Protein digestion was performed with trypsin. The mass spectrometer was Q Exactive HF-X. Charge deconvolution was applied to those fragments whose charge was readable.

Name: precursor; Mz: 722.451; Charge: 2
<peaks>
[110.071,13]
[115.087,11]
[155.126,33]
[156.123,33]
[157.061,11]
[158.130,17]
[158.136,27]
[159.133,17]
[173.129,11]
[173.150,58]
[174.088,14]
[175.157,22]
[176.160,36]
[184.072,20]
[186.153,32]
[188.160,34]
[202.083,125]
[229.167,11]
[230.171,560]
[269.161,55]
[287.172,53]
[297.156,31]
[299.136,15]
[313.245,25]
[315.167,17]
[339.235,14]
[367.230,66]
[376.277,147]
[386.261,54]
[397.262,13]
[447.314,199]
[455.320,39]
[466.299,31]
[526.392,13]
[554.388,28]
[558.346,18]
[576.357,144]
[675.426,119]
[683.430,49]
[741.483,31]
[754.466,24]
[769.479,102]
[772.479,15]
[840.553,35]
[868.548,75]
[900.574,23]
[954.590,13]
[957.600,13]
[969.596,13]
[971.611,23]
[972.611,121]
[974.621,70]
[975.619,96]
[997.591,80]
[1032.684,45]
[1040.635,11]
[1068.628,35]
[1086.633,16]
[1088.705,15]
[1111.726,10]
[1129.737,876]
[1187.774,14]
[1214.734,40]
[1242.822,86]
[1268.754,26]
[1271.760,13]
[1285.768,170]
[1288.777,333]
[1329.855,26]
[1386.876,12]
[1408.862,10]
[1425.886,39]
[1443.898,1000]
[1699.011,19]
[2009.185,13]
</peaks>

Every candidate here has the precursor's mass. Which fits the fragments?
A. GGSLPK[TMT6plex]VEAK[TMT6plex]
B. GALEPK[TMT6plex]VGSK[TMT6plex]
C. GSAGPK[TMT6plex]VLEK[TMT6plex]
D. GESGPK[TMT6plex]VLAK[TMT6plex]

It's A: GGSLPK[TMT6plex]VEAK[TMT6plex]. The number of matched b and y ions is 15 for A, 3 for B, 3 for C and 5 for D.

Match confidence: firm
Annotation: 376.277 (y1), 447.314 (y2), 576.357 (y3), 675.426 (y4), 1032.684 (y5), 1129.737 (y6), 1242.822 (y7), 1329.855 (y8), 1386.876 (y9), 202.083 (b3), 315.167 (b4), 769.479 (b6), 868.548 (b7), 997.591 (b8), 1068.628 (b9), 558.346 (y3-18), 1111.726 (y6-18), 184.072 (b3-18), 297.156 (b4-18), 174.088 (a3), 287.172 (a4), 741.483 (a6), 840.553 (a7), 969.596 (a8), 1040.635 (a9), 1443.898 (parent), 554.388 (int. PK[TMT6plex]V), 683.430 (int. PK[TMT6plex]VE), 754.466 (int. PK[TMT6plex]VEA), 230.171 (whole tag)